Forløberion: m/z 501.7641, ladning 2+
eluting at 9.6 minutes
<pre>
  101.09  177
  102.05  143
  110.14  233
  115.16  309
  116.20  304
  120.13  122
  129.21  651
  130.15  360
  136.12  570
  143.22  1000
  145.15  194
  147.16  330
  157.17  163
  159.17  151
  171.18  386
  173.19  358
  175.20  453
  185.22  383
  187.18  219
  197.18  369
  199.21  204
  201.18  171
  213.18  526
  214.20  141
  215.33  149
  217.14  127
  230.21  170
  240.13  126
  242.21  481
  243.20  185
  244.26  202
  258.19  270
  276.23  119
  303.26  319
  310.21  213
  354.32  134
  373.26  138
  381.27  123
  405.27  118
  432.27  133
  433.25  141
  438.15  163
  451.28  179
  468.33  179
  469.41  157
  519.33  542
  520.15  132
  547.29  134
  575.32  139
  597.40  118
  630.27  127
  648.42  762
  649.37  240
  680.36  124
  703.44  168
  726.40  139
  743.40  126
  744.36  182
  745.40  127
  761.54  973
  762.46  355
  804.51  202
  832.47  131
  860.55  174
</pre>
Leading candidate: AAVLESEGAR
Est. probability: 0.99
Also possible: none in contention
Modifications: none | Calculated mass: 1001.5142 Da | Bonds covered: 7 of 9 | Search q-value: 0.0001 | Protein match: Stomatin-like protein 2, mitochondrial (LOC412323, A0A7M7R666) | Taxon: Apis mellifera
What each peak is:
115.16: a2
143.22: b2
157.17: y1-18
175.20: y1
242.21: b3
303.26: y3
381.27: y7^2+
432.27: y4
519.33: y5
520.15: y5 iso1
648.42: y6
649.37: y6 iso1
743.40: y7-18
761.54: y7
762.46: y7 iso1
860.55: y8

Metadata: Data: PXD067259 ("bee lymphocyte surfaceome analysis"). Sample organism: Apis mellifera. The sample: material: hemocytes; extract: cell-surface tryptic shaving peptides. Protease: trypsin. Setup: Orbitrap Exploris 240, HCD. The fragment scans are low resolution (about ±0.5 m/z).